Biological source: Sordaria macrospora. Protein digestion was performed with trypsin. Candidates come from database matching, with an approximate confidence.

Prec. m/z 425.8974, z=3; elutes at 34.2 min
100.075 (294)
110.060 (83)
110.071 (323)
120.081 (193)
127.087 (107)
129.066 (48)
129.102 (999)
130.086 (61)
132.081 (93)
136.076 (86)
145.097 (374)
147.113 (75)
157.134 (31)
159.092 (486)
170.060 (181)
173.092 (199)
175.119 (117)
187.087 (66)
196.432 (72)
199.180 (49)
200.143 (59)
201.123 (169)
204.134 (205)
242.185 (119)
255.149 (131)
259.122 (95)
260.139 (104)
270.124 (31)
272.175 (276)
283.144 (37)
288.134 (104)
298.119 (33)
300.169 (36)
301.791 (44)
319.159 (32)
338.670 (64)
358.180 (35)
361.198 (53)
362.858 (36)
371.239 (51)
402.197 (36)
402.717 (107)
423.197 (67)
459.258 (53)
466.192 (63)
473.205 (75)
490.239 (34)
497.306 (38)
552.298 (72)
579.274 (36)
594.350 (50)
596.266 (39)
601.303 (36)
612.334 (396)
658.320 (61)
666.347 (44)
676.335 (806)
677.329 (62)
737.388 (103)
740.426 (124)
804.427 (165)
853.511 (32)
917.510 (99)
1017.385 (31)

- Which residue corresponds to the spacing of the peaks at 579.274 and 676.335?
  With a residue mass of 97.053, proline (P) matches the gap of 97.061.

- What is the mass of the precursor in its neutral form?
  1274.670 Da; that is (m/z − 1.00728) times 3.

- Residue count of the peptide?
  The peptide is 11 residues long.

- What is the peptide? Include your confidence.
  ATWLKPLM[Oxidation]DGK
Certainty: 0.99

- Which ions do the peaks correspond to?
  - 129.102: y1-H2O
- 130.086: y1-NH3
- 145.097: a2
- 147.113: y1
- 159.092: immonium W
- 173.092: b2
- 204.134: y2
- 319.159: y3
- 338.670: y6 2+
- 358.180: int(PLM[Oxidation])
- 402.197: y4-CH4SO
- 402.717: y7 2+
- 459.258: y8 2+
- 466.192: y4
- 473.205: int(PLM[Oxidation]D)
- 552.298: y9 2+
- 579.274: y5
- 612.334: y6-CH4SO
- 658.320: y6-H2O
- 676.335: y6
- 740.426: y7-CH4SO
- 804.427: y7
- 853.511: y8-CH4SO
- 917.510: y8

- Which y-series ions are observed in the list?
  y1, y2, y3, y4, y5, y6, y7, y8 and y9.

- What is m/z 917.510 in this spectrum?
  The ion y8 accounts for m/z 917.510: the last 8 residues (LKPLMDGK), charge 1+.

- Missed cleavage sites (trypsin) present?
  Zero.